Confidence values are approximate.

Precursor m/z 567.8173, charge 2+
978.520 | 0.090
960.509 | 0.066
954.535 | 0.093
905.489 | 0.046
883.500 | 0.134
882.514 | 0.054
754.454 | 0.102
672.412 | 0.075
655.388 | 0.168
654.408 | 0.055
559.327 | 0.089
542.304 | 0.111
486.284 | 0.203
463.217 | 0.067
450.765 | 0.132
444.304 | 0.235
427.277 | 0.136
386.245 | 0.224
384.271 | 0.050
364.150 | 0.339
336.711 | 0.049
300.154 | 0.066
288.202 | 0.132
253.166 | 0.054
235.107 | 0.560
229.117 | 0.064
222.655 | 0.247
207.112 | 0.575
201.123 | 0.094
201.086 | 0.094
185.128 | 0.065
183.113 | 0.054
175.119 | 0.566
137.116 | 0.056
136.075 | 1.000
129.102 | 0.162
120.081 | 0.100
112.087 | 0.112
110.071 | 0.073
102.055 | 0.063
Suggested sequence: YAEVLDLRR
Probability correct: 0.99
Modifications: none | Formula: C50H83N15O15 | Error: +0.7 ppm | Share of listed intensity explained: 83% | Bond coverage: 7 of 8 | Protein match: DNA-directed RNA polymerase I subunit RPA1 (POLR1A, O95602) | Taxon: Homo sapiens | Order not shown by the fragments: L7-R8
Assignments: [(175.12, "y1"), (444.30, "y3"), (559.33, "y4"), (672.41, "y5"), (336.71, "y5(2+)"), (386.25, "y6(2+)"), (450.77, "y7(2+)"), (486.28, "y8(2+)"), (235.11, "b2"), (364.15, "b3"), (463.22, "b4"), (960.51, "b8"), (427.28, "y3-17"), (542.30, "y4-17"), (654.41, "y5-18"), (655.39, "y5-17"), (754.45, "y6-17"), (882.51, "y7-18"), (883.50, "y7-17"), (954.54, "y8-17"), (207.11, "a2"), (201.09, "int(AE)"), (201.12, "int(EV-28)"), (229.12, "int(EV)"), (300.15, "int(AEV)"), (102.06, "imm E"), (112.09, "imm R-17"), (136.08, "imm Y")]

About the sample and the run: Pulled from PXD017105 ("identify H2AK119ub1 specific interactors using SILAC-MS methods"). Organism of origin: Homo sapiens. Conditions of this sample: strain: HEK293T; material: nuclear extract pull-down; extract: mononucleosome pull-down, in-gel digest; bait: H2AK119ub1 mononucleosome and unmodified H2A mononucleosome mixed. The protease used was trypsin. Fragmentation by HCD; spectra measured on Q Exactive.